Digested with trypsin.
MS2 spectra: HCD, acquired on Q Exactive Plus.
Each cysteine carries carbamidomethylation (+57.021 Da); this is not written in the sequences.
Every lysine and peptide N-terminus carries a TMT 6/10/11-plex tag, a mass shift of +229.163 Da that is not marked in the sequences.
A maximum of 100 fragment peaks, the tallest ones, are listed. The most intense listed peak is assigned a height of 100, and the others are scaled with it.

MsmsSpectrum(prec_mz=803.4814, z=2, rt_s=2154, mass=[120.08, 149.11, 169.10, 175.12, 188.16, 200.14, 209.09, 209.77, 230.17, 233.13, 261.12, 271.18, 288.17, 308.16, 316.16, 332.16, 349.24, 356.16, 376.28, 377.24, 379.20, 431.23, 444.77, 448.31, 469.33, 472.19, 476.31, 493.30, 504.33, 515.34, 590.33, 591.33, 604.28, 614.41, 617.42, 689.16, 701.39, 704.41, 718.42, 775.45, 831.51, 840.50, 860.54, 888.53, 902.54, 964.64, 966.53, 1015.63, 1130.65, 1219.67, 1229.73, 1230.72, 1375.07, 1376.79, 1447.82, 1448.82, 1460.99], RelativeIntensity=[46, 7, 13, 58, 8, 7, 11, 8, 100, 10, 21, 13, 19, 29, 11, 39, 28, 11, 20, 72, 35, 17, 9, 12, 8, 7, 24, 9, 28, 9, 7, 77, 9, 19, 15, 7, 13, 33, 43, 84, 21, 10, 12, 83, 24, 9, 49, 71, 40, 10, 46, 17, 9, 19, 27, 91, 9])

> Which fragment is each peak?
  175.12 y1
  718.42 y6
  831.51 y7
  902.54 y8
  1015.63 y9
  1130.65 y10
  1229.73 y11
  377.24 b1
  476.31 b2
  591.33 b3
  704.41 b4
  775.45 b5
  888.53 b6
  1219.67 b9
  271.18 y2-NH3
  701.39 y6-NH3
  349.24 a1
  448.31 a2
  860.54 a6
  233.13 internal PY-CO
  261.12 internal PY
  332.16 internal PYA
  431.23 internal PYAV
  120.08 Imm-F
  230.17 cleaved tag

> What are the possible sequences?
FVDLALPYAVIR, high

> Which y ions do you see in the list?
y1, y6, y7, y8, y9, y10 and y11.

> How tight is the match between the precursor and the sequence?
The calculated m/z comes out at 803.4819, for an error of -0.7 ppm.

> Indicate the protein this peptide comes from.
Alpha-2-macroglobulin-like protein 1 (A2ML4, A0A8V1A5K3), residues 806 to 817.

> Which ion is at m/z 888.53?
That peak, m/z 888.53, is b6: the first 6 residues (FVDLAL), charge 1+.